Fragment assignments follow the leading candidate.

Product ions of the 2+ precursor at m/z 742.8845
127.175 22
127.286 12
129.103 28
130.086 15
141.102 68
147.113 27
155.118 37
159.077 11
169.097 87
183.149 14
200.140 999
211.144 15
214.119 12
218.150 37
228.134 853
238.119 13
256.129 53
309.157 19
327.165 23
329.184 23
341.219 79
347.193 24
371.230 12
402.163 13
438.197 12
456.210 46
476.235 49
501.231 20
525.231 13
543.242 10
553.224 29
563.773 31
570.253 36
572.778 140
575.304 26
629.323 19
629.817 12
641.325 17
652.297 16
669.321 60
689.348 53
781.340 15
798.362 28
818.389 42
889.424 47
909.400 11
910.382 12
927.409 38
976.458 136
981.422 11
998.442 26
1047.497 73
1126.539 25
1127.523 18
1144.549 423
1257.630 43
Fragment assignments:
147.113 → y1
218.150 → y2
347.193 → y3
476.235 → y4
575.304 → y5
689.348 → y6
818.389 → y7
889.424 → y8
976.458 → y9
1047.497 → y10
1144.549 → y11
572.778 → y11^2+
1257.630 → y12
629.323 → y12^2+
228.134 → b2
341.219 → b3
129.103 → y1-H2O
130.086 → y1-NH3
329.184 → y3-H2O
1126.539 → y11-H2O
1127.523 → y11-NH3
563.773 → y11-H2O^2+
200.140 → a2
141.102 → PA-CO internal
159.077 → AS internal
169.097 → PA internal
183.149 → LP-CO internal
211.144 → LP internal
214.119 → NV internal
238.119 → PAS-H2O internal
256.129 → PAS internal
327.165 → PASA internal
402.163 → SAEN internal
456.210 → PASAE internal
570.253 → PASAEN internal
Sequences that fit:
1. (cam)-GLLPASAENVEEAK - likely

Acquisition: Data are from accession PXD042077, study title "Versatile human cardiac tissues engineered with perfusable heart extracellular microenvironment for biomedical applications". Source organism: Sus scrofa domesticus. The sample: material: decellularized heart extracellular matrix hydrogel. Proteins were proteolysed with trypsin. Instrument used: Q Exactive HF. Fragmentation used: HCD.